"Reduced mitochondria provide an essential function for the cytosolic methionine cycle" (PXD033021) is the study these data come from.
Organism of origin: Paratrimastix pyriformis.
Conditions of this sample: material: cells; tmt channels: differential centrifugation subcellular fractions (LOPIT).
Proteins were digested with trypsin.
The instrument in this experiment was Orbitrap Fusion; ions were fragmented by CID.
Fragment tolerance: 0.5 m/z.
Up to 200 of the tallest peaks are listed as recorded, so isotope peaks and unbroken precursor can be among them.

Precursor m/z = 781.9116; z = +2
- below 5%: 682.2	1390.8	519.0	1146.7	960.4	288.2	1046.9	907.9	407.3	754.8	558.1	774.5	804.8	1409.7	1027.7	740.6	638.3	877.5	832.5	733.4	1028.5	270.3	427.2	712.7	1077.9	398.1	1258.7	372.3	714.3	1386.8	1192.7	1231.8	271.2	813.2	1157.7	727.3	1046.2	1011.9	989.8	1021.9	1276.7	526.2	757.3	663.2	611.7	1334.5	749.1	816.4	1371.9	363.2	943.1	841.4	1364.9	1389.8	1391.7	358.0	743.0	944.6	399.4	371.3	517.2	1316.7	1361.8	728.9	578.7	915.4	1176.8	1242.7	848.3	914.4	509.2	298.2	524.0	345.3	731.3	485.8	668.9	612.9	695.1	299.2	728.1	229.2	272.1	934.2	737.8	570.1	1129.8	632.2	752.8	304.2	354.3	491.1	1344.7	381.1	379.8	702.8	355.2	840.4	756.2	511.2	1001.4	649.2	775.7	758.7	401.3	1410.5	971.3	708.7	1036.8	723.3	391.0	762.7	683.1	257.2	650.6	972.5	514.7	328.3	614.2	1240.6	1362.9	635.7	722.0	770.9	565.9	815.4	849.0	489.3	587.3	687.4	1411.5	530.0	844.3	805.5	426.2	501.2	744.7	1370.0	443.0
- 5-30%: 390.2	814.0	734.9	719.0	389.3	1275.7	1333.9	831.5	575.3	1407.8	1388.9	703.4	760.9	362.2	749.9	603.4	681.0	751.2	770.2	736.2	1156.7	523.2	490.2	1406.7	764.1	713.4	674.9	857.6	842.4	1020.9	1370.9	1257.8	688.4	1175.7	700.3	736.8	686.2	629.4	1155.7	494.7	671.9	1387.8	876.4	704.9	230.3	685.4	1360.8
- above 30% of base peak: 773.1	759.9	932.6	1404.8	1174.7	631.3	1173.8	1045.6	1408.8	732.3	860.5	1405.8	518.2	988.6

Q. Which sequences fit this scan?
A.
1. [+229.1629]-C[+57.0215]QLTQQGETIR [firm]

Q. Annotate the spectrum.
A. 288.2 (y2); 389.3 (y3); 575.3 (y5); 703.4 (y6); 831.5 (y7); 932.6 (y8); 1045.6 (y9); 523.2 (y9²⁺); 1173.8 (y10); 390.2 (b1); 631.3 (b3); 732.3 (b4); 860.5 (b5); 988.6 (b6); 1174.7 (b8); 1275.7 (b9); 1388.9 (b10); 270.3 (y2-H2O); 372.3 (y3-NH3); 685.4 (y6-H2O); 1155.7 (y10-H2O); 842.4 (b5-H2O); 1257.8 (b9-H2O); 1370.9 (b10-H2O); 362.2 (a1); 490.2 (a2); 603.4 (a3); 518.2 (b2 or y4); 1156.7 (b8-H2O or y10-NH3); 773.1 (precursor-H2O²⁺); 632.2 (b3 13C); 733.4 (b4 13C); 1175.7 (b8 13C); 1276.7 (b9 13C); 1371.9 (b10-H2O 13C); 1389.8 (b10 13C)

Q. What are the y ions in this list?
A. y2, y3, y5, y6, y7, y8, y9 and y10.

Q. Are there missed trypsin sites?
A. No missed cleavages.

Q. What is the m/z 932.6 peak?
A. That's y8 at m/z 932.6, in other words the last 8 residues (TQQGETIR), charge 1+.

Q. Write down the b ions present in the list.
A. b1, b3, b4, b5, b6, b8, b9 and b10.